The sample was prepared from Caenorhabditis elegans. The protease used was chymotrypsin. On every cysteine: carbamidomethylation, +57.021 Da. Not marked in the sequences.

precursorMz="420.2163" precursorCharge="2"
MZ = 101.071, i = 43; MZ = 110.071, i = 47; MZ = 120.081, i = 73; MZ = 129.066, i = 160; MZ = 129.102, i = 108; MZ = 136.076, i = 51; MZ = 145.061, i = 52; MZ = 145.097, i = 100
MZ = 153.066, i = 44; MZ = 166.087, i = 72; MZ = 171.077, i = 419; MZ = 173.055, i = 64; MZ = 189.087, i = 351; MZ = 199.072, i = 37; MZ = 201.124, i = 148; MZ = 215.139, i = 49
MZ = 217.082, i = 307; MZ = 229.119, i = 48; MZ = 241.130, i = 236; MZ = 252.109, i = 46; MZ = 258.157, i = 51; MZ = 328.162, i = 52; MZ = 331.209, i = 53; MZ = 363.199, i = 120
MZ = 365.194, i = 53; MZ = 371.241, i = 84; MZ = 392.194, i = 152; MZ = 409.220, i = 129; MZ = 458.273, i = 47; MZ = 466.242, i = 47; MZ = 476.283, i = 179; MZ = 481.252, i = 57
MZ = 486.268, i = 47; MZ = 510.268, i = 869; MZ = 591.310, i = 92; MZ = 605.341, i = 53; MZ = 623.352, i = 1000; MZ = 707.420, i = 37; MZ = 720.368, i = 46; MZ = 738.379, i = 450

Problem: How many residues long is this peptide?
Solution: The peptide is 7 residues long.

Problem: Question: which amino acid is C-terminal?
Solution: F, phenylalanine.

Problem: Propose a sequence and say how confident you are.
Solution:
1. TDITRSF (prob. 99%)

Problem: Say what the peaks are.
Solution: Imm-F at 120.081 | y1+ at 166.087 | a2+ at 189.087 | b2-H2O+ at 199.072 | int(DI-CO) at 201.124 | int(IT) at 215.139 | b2+ at 217.082 | int(DI) at 229.119 | int(TR) at 258.157 | int(ITR) at 371.241 | y3-NH3+ at 392.194 | y3+ at 409.220 | int(ITRS) at 458.273 | int(DITR) at 486.268 | y4+ at 510.268 | y5-H2O+ at 605.341 | y5+ at 623.352 | y6-H2O+ at 720.368 | y6+ at 738.379

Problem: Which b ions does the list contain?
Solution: b2.

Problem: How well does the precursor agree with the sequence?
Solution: The calculated m/z is 420.2165, so the error is -0.5 ppm.

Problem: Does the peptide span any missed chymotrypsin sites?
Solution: Missed sites: 0.